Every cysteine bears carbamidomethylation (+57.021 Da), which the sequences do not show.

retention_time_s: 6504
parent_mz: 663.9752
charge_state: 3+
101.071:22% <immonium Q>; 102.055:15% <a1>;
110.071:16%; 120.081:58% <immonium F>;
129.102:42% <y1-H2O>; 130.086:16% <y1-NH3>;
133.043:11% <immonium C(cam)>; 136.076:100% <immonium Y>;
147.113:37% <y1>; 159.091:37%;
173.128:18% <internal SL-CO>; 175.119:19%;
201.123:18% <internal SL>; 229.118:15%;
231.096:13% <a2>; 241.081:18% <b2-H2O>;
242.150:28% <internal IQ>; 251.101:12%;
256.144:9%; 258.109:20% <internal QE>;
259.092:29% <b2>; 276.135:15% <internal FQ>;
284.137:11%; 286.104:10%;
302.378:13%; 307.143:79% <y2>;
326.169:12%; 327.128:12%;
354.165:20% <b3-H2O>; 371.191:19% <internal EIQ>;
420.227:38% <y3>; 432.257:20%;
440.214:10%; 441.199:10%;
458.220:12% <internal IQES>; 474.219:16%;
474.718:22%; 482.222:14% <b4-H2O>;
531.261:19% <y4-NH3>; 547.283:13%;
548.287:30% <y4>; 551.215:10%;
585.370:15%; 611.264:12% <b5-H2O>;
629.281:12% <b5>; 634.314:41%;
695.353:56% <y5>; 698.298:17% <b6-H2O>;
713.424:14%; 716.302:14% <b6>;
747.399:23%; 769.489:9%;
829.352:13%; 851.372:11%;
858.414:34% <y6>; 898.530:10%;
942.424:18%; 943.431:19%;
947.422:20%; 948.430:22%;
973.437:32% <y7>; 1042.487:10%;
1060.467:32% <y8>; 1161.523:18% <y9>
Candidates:
  EEIQESLTSDYFQICK	99%
Monoisotopic mass: 1988.9037 Da
Precursor error: +0.0 ppm
Bond coverage: 12 of 15
Organism: Mus musculus
Order not fixed by the main ion series: I3-E5
Apparently also in the isolation window: YQGHVEDLVPWIDECK (3+, m/z 663.31): y4 551.22, b7 829.35, b8 942.42, y7 947.42

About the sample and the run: The study covers Mus musculus and Rattus norvegicus. The sample: material: brain membrane fraction; treatment: none (input membranes); method: Q Exactive HF-X, HCD top25. Peptides were produced with trypsin as the protease. Which fragmentation method? HCD.